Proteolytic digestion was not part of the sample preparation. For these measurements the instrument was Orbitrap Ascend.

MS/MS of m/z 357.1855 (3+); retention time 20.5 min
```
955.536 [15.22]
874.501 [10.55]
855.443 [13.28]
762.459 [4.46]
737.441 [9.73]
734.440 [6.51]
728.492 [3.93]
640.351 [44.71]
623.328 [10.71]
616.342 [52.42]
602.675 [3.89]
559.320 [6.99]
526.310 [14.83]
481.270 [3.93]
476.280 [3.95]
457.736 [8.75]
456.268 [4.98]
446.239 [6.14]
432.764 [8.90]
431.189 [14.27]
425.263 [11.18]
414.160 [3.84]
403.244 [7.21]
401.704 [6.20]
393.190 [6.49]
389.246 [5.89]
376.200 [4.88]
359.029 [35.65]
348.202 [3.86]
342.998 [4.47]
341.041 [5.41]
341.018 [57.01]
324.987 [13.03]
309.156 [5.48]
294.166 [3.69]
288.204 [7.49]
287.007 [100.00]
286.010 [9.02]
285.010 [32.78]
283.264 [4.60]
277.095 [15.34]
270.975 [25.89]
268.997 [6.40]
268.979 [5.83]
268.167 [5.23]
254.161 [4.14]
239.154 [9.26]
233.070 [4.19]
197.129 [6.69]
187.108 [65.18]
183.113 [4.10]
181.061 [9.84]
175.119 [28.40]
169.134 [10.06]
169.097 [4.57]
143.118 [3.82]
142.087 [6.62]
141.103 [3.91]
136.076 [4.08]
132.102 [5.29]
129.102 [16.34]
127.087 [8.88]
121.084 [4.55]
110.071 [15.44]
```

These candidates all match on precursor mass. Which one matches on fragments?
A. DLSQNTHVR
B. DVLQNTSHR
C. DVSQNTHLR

Pick C, DVSQNTHLR. Matches among the b and y ions: 1 for A, 2 for B and 6 for C.

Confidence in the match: 99%
Marked peaks: [(110.071, "immonium H"), (175.119, "y1"), (187.108, "a2"), (288.204, "y2"), (376.200, "y6-NH3 2+"), (425.263, "y3"), (431.189, "internal SQNT"), (526.310, "y4"), (623.328, "y5-NH3"), (640.351, "y5"), (855.443, "y7")]